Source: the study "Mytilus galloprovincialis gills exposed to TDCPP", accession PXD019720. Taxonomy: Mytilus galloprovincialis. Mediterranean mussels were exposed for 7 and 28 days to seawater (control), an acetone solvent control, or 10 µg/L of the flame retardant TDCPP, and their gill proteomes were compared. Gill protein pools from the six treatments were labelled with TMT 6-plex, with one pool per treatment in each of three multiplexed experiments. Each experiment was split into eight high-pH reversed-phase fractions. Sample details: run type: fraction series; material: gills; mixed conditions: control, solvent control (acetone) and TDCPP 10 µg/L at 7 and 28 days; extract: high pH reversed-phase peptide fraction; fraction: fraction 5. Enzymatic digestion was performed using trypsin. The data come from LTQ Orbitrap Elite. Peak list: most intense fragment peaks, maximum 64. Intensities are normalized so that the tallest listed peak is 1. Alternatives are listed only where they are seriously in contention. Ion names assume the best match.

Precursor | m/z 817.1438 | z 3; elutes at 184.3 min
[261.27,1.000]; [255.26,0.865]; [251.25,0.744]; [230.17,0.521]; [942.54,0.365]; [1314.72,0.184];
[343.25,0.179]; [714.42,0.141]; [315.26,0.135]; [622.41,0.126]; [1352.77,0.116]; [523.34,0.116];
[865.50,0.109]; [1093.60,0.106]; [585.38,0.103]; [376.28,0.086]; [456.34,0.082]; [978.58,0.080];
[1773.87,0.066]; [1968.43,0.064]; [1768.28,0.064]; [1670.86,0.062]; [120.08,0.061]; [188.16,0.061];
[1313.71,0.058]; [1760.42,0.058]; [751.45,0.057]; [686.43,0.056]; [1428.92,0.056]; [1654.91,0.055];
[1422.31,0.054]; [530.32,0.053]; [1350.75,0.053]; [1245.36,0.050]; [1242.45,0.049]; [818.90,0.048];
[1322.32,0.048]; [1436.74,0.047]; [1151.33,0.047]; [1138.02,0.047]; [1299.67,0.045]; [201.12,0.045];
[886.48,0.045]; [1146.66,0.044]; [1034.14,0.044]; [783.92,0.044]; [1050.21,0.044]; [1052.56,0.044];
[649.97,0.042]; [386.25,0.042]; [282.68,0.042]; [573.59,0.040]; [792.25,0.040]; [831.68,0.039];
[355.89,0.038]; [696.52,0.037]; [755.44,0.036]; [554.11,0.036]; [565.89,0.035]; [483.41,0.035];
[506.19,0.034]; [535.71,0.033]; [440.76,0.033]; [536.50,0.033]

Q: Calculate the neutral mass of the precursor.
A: First m/z − 1.00728, then × 3: 2448.410 Da.

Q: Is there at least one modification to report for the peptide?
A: Yes, namely a TMT 6/10/11-plex tag on the N-terminus, a TMT 6/10/11-plex tag on K8 and a TMT 6/10/11-plex tag on K15.

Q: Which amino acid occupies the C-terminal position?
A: Lysine, K.

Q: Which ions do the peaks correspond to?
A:
376.28: y1 +K[+229.1629]
523.34: y2 +F
622.41: y3 +V
751.45: y4 +E
865.50: y5 +N
978.58: y6 +L
1093.60: y7 +D
343.25: b1 +[+229.1629]-L
456.34: b2 +L
585.38: b3 +E
714.42: b4 +E
942.54: b6 +LD
315.26: a1
686.43: a4
530.32: DGK[+229.1629] internal
120.08: F immonium
230.17: intact tag

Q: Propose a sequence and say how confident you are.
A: [+229.1629]-LLEELDGK[+229.1629]DLNEVFK[+229.1629]
ID confidence: 99%
Close rivals: none

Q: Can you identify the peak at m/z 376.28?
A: m/z 376.28 represents y1, namely the last residue (K), charge 1+.

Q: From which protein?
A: ODAD1 central coiled coil region domain-containing protein (MGAL_10B011298, A0A8B6CX54), residues 458 to 472 (shared; other genes: 1).

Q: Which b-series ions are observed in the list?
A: b1, b2, b3, b4 and b6.

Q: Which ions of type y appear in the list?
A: y1, y2, y3, y4, y5, y6 and y7.